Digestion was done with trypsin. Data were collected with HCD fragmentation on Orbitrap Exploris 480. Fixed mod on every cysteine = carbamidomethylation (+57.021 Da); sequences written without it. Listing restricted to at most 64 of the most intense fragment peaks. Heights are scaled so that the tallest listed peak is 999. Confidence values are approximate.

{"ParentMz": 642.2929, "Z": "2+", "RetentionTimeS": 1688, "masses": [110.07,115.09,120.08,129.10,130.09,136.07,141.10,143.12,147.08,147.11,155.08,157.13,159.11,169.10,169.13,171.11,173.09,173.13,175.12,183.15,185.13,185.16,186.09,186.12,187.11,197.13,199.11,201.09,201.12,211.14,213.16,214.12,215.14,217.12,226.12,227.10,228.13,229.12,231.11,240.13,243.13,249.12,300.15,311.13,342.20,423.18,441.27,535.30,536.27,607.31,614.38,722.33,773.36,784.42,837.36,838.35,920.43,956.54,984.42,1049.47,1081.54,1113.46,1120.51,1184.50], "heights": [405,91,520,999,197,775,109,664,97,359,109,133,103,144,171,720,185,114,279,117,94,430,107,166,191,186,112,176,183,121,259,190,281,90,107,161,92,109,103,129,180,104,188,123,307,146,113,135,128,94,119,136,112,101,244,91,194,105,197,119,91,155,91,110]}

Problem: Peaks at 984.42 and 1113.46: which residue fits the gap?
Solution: The two peaks differ by 129.04; this matches glutamate (E), residue mass 129.04.

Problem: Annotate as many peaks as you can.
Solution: {"147.11": "y1", "423.18": "y3", "536.27": "y4", "607.31": "y5", "722.33": "y6", "837.36": "y7", "984.42": "y8", "1113.46": "y9", "1184.50": "y10", "171.11": "b2", "300.15": "b3", "129.10": "y1-H2O", "130.09": "y1-NH3", "773.36": "y7-CH4SO", "920.43": "y8-CH4SO", "1049.47": "y9-CH4SO", "1120.51": "y10-CH4SO", "143.12": "a2", "120.08": "imm(F)"}

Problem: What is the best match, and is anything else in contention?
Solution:
* VAEFDDALM(ox)EK - 0.99

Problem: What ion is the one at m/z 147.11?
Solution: The ion observed at m/z 147.11 is y1. It represents the last residue (K), charge 1+.

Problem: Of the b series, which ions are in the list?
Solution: b2 and b3.

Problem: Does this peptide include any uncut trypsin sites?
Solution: None.

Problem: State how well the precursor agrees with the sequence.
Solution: The error is -3.0 ppm relative to the theoretical m/z of 642.2948.